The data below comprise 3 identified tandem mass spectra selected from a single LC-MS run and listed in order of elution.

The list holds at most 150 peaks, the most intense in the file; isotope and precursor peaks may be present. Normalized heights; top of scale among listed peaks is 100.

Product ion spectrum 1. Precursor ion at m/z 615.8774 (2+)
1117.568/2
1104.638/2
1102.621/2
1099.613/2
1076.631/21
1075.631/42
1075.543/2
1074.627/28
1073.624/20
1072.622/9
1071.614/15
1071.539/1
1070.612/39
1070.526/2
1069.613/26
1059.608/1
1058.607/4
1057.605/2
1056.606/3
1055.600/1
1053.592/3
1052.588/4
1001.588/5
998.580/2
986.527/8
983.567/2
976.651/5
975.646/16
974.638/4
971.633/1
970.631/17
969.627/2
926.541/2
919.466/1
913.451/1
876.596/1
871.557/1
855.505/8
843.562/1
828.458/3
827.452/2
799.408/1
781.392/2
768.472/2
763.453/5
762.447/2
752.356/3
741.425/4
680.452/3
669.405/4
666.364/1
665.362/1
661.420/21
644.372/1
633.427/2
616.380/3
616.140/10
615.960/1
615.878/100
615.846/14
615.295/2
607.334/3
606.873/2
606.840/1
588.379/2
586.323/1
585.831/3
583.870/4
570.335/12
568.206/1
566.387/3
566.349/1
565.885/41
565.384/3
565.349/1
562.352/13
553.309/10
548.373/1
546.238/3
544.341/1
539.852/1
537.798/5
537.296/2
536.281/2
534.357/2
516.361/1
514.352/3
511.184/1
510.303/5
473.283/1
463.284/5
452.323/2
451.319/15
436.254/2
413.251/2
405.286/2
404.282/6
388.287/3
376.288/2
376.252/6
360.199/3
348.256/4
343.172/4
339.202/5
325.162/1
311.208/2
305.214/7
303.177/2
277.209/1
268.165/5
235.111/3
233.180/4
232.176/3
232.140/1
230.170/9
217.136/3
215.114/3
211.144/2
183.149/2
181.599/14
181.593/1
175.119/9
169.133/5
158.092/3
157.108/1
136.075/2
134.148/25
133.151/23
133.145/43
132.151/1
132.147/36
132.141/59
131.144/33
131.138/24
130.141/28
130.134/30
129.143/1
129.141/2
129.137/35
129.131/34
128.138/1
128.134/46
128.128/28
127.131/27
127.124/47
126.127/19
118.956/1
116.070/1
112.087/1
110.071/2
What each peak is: 175.119 y1, 232.140 y2, 303.177 y3, 360.199 y4, 473.283 y5, 570.335 y6, 669.405 y7, 768.472 y8, 855.505 y9, 376.252 b1, 463.284 b2, 562.352 b3, 661.420 b4, 871.557 b6, 157.108 y1-H2O, 158.092 y1-NH3, 215.114 y2-NH3, 343.172 y4-NH3, 553.309 y6-NH3, 544.341 b3-H2O, 348.256 a1, 534.357 a3, 633.427 a4, 843.562 a6, 606.873 prec-H2O^2, 615.878 prec^2, 268.165 internal PLG, 339.202 internal PLGA, 112.087 Imm-R-NH3, 305.214 tag ion, 126.127 reporter ion, 127.124 reporter ion, 127.131 reporter ion, 128.128 reporter ion, 128.134 reporter ion, 128.138 reporter ion, 129.131 reporter ion, 129.137 reporter ion, 129.141 reporter ion, 129.143 reporter ion, 130.134 reporter ion, 130.141 reporter ion, 131.138 reporter ion, 131.144 reporter ion, 132.141 reporter ion, 132.147 reporter ion, 132.151 reporter ion, 133.145 reporter ion, 133.151 reporter ion, 134.148 reporter ion, 616.380 prec^2 M+1
First choice: [TMTpro]-ASVVPLGAGR 0.99
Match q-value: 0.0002
Precursor neutral mass: 1229.740 Da

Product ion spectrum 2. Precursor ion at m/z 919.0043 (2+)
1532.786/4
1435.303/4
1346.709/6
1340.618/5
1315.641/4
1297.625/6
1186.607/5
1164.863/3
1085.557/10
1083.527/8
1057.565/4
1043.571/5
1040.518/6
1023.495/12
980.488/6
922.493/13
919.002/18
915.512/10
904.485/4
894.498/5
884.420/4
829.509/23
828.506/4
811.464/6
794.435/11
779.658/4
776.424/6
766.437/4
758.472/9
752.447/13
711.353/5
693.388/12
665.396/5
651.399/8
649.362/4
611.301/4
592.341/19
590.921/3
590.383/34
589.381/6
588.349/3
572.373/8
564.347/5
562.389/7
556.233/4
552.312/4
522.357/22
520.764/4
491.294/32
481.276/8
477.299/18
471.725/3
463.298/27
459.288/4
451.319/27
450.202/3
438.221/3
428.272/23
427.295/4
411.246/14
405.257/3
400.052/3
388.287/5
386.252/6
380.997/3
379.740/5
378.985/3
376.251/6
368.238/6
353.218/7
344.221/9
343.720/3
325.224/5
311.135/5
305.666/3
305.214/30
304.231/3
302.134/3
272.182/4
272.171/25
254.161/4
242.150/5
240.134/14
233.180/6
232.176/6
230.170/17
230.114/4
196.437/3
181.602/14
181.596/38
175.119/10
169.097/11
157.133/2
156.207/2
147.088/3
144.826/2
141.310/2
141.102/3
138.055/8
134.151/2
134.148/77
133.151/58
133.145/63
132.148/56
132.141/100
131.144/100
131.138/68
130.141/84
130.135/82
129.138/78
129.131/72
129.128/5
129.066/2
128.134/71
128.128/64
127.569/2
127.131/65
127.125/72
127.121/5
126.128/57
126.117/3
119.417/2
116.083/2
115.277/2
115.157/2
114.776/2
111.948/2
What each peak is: 451.319 y1, 522.357 y2, 651.399 y3, 752.447 y4, 915.512 y5, 1043.571 y6, 1346.709 y9, 491.294 b1, 592.341 b2, 693.388 b3, 794.435 b4, 922.493 b5, 1085.557 b6, 1186.607 b7, 1315.641 b8, 776.424 b4-H2O, 904.485 b5-H2O, 463.298 a1, 564.347 a2, 665.396 a3, 766.437 a4, 894.498 a5, 1057.565 a6, 919.002 prec^2, 302.134 internal TEA, 305.214 tag ion, 126.117 reporter ion, 126.128 reporter ion, 127.121 reporter ion, 127.125 reporter ion, 127.131 reporter ion, 128.128 reporter ion, 128.134 reporter ion, 129.128 reporter ion, 129.131 reporter ion, 129.138 reporter ion, 130.135 reporter ion, 130.141 reporter ion, 131.138 reporter ion, 131.144 reporter ion, 132.141 reporter ion, 132.148 reporter ion, 133.145 reporter ion, 133.151 reporter ion, 134.148 reporter ion, 134.151 reporter ion
First choice: [TMTpro]-WTTTQYTEAK[TMTpro] 0.99
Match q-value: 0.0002
Precursor neutral mass: 1835.994 Da

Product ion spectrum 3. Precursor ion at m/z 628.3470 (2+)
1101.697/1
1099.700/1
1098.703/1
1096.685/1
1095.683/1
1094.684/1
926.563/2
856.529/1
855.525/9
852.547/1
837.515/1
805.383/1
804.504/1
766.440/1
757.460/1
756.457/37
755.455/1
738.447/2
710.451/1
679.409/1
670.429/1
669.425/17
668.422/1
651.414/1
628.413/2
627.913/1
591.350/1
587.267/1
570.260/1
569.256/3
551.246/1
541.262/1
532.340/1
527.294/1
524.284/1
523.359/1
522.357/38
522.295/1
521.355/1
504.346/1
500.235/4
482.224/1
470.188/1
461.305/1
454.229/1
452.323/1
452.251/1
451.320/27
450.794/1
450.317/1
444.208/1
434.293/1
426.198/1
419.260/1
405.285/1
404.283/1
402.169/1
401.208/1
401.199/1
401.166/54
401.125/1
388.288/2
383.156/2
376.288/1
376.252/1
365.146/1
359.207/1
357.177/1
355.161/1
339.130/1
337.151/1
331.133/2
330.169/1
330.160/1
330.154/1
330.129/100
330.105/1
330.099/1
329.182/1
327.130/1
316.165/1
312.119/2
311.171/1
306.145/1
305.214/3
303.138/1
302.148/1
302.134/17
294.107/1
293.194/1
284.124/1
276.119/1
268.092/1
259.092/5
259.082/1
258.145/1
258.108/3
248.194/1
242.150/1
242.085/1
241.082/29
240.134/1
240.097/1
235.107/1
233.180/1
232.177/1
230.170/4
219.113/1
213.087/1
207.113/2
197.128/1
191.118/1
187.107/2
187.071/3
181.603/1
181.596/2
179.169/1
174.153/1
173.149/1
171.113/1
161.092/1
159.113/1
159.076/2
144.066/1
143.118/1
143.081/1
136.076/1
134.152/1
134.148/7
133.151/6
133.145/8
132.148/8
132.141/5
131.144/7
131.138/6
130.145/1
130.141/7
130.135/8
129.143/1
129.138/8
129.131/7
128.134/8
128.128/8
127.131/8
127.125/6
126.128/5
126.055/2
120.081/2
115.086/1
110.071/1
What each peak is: 451.320 y1, 522.357 y2, 669.425 y3, 756.457 y4, 855.525 y5, 926.563 y6, 144.066 b1, 259.092 b2, 330.129 b3, 401.166 b4, 500.235 b5, 587.267 b6, 434.293 y1-NH3, 504.346 y2-H2O, 651.414 y3-H2O, 738.447 y4-H2O, 837.515 y5-H2O, 419.260 y5-H2O^2, 241.082 b2-H2O, 312.119 b3-H2O, 383.156 b4-H2O, 482.224 b5-H2O, 569.256 b6-H2O, 302.134 a3, 115.086 internal AA-CO, 143.081 internal AA, 143.118 internal AV-CO, 159.076 internal DA-CO, 159.113 internal VS-CO, 171.113 internal AV, 187.071 internal DA, 187.107 internal VS, 191.118 internal FA-CO, 207.113 internal SF-CO, 219.113 internal FA, 235.107 internal SF, 240.134 internal AVS-H2O, 242.150 internal AAV, 258.108 internal DAA, 258.145 internal AVS, 306.145 internal SFA, 329.182 internal AAVS, 357.177 internal DAAV, 120.081 Imm-F, 305.214 tag ion, 126.128 reporter ion, 127.125 reporter ion, 127.131 reporter ion, 128.128 reporter ion, 128.134 reporter ion, 129.131 reporter ion, 129.138 reporter ion, 129.143 reporter ion, 130.135 reporter ion, 130.141 reporter ion, 130.145 reporter ion, 131.138 reporter ion, 131.144 reporter ion, 132.141 reporter ion, 132.148 reporter ion, 133.145 reporter ion, 133.151 reporter ion, 134.148 reporter ion, 134.152 reporter ion, 242.085 b2-H2O M+1, 303.138 a3 M+1, 402.169 b4 M+1, 452.323 y1 M+1, 523.359 y2 M+1, 570.260 b6-H2O M+1, 670.429 y3 M+1, 757.460 y4 M+1, 856.529 y5 M+1
First choice: [Acetyl]-TDAAVSFAK[TMTpro] 0.99
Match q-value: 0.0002
Precursor neutral mass: 1254.679 Da

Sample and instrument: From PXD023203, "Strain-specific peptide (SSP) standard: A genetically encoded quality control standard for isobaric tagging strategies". The sample originates from Mus musculus. Conditions of this sample: material: liver; mixed channels: liver from 8 mouse strains (129S1/SvImJ, A/J, C57BL/6J, CAST/EiJ, NOD/ShiLtJ, NZO/HlLtJ, PWK/PhJ, WSB/EiJ). Cleaved with trypsin. MS instrument: Orbitrap Eclipse | fragmentation: HCD.